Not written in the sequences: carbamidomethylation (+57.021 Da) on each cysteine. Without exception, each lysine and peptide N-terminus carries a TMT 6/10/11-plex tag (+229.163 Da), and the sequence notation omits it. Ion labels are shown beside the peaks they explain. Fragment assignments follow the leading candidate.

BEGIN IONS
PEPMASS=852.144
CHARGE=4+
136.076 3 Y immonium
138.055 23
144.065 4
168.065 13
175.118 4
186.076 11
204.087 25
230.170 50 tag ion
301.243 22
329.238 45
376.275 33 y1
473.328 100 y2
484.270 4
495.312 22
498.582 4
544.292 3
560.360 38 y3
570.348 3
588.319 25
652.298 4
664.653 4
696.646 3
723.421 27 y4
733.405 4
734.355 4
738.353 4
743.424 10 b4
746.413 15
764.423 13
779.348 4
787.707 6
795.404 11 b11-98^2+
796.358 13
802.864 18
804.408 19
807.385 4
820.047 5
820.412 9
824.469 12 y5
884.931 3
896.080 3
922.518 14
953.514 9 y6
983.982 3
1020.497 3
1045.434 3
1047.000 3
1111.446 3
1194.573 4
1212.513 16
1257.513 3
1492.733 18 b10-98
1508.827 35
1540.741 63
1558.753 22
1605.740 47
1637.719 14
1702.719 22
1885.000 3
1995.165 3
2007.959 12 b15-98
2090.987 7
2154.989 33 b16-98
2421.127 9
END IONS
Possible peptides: {"IERDS[Phospho]REHEEPTTSEM[Oxidation]AEETYSPK": 0.80}
Precursor neutral mass: 3404.547 Da

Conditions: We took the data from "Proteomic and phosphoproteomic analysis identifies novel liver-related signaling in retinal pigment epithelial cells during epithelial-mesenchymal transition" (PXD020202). organism=Homo sapiens. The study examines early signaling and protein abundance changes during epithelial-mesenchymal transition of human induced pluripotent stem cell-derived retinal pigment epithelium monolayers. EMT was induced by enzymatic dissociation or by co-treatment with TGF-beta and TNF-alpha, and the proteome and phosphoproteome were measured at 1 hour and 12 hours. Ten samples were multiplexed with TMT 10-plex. The sample: strain: hiPSC-derived retinal pigment epithelium (from IMR-90 fibroblast iPSCs); material: cells. Digestion of the proteins employed trypsin. Acquisition was done on Q Exactive. These are deconvoluted peaks, so an ion of higher charge, the precursor included, can appear at its 1+ m/z.